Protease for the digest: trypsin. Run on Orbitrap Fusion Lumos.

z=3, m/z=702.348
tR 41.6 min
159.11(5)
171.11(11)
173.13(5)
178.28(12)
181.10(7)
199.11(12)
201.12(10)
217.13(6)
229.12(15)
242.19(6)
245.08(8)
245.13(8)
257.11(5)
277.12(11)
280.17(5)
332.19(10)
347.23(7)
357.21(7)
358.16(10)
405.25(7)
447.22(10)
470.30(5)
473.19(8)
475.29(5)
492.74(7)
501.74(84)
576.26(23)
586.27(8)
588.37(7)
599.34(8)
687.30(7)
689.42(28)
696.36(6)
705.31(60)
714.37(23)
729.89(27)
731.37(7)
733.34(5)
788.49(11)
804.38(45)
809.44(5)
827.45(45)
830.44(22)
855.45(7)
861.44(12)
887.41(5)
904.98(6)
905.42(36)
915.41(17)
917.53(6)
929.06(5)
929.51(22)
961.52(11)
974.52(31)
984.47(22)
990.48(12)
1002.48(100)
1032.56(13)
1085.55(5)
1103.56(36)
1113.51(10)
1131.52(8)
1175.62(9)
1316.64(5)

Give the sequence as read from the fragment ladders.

Precursor m/z = 702.348, charge = 3+, neutral mass = 2104.022 Da.

The y series is read from the C-terminus and starts from water plus a proton (19.018):
y(n) 332.19: +313.17 = residues not identified by this step
y(n) 447.22: +115.03 = D
y(n) 576.26: +129.04 = E
y(n) 705.31: +129.05 = E
y(n) 804.38: +99.07 = V
y(n) 905.42: +101.04 = T
y(n) 1002.48: +97.06 = P
y(n) 1131.52: +129.04 = E
Step from the final y ion to the whole peptide (MH+): 973.51 = residues not identified by this step

For the b series, read from the N-terminus and start from a proton (1.007):
b2 242.19: +241.18 = a gap, perhaps K + L/I
b3 357.21: +115.02 = D
b4 470.30: +113.09 = L/I
b5 599.34: +129.04 = E
b6 714.37: +115.03 = D
b7 827.45: +113.08 = L/I
b8 974.52: +147.07 = F
b9 1103.56: +129.04 = E

Partial sequence: {241.18}DLEDLFEPTVEED{313.17}. I and L are not distinguished.

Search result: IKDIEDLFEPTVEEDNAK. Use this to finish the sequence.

IK weighs 241.179, for the gap of 241.18.
NAK weighs 313.175, for the gap of 313.17.
Whole peptide: calculated 2104.021 Da, measured 2104.022.

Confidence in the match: confident
Peak labels: y3 = 332.19 | y4 = 447.22 | y5 = 576.26 | y6 = 705.31 | y7 = 804.38 | y8 = 905.42 | y9 = 1002.48 | y9^2 = 501.74 | y10 = 1131.52 | b2 = 242.19 | b3 = 357.21 | b4 = 470.30 | b5 = 599.34 | b6 = 714.37 | b7 = 827.45 | b8 = 974.52 | b9 = 1103.56 | y2-NH3 = 201.12 | y6-H2O = 687.30 | y9-H2O = 984.47 | y9-H2O^2 = 492.74 | y10-H2O = 1113.51 | b7-H2O = 809.44 | b9-H2O = 1085.55 | PT-CO internal = 171.11 | PT-H2O internal = 181.10 | PT internal = 199.11 | DI internal = 229.12 | ED internal = 245.08 | FE internal = 277.12 | DIE internal = 358.16 | DIED internal = 473.19